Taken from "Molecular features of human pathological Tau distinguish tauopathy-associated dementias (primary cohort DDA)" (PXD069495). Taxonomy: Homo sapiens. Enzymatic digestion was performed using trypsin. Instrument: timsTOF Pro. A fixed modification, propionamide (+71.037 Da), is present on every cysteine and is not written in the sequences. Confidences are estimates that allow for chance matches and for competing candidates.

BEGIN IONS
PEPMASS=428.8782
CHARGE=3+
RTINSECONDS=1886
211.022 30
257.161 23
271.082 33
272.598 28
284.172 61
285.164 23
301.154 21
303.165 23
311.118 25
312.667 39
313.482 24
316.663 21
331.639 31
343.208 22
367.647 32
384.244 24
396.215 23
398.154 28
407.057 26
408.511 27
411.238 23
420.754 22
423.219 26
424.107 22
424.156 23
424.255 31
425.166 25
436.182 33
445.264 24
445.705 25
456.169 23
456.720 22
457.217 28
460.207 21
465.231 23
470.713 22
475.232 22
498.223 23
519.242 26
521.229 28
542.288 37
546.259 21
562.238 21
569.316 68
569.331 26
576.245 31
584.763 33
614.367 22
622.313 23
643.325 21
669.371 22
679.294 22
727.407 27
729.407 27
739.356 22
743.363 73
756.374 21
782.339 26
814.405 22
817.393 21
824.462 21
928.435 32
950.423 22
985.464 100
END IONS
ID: ADLGNACWVHK
Assignment confidence: 0.99
Could also be: none
Modified residues: only the fixed ones; Elemental formula: C56H85N17O16S; Theoretical neutral mass: 1283.6081 Da; Explained intensity: 21%; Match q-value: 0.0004; Termini: one end was not made by the enzyme
Explained peaks: 284.172 y2, 569.316 y4, 285.164 y4++, 743.363 y5, 814.405 y6, 928.435 y7, 985.464 y8